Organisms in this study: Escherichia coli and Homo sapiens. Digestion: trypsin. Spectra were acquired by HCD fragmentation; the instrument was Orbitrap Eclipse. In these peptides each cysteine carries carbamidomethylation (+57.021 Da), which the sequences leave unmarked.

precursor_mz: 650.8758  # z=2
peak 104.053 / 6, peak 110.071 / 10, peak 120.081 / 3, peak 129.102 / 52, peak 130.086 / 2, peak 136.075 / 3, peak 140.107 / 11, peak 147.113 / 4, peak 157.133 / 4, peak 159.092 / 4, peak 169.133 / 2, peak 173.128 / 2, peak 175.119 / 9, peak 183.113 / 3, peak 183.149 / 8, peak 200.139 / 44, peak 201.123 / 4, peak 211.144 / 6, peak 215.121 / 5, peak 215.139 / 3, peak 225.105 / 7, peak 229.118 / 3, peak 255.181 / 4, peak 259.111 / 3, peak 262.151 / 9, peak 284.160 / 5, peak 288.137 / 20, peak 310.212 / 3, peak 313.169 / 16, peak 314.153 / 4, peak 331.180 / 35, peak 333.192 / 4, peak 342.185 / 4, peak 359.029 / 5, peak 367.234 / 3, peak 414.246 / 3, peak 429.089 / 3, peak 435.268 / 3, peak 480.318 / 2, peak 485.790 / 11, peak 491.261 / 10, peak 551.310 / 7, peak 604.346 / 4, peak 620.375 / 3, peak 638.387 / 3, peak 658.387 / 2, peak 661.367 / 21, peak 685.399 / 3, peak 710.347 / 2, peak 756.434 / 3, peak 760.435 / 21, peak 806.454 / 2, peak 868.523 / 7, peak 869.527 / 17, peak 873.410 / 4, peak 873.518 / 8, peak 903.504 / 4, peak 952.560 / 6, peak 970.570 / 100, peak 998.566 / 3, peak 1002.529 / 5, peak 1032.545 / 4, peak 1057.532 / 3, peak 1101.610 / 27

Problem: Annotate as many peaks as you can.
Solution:
immonium M: 104.053
y1-H2O: 129.102
y1-NH3: 130.086
y1: 147.113
immonium W: 159.092
b2-NH3: 183.113
int(PI-CO): 183.149
b2: 200.139
int(PI): 211.144
int(PIV): 310.212
b3-H2O: 313.169
b3-NH3: 314.153
b3: 331.180
y2: 333.192
int(MPI): 342.185
int(PIVG): 367.234
int(PIVGL): 480.318
y9(2+): 485.790
y4: 491.261
y10(2+): 551.310
y5: 604.346
y6: 661.367
y7: 760.435
y8: 873.518
y9-H2O: 952.560
y9: 970.570
y10: 1101.610

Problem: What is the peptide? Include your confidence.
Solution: AKMPIVGLGTWK
Match probability: 99%
Close rivals: -

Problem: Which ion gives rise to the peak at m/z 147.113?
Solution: What appears at m/z 147.113 is y1, namely the last residue (K), charge 1+.

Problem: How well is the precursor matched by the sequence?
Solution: The m/z should be 650.8759 in theory, so the error is -0.2 ppm.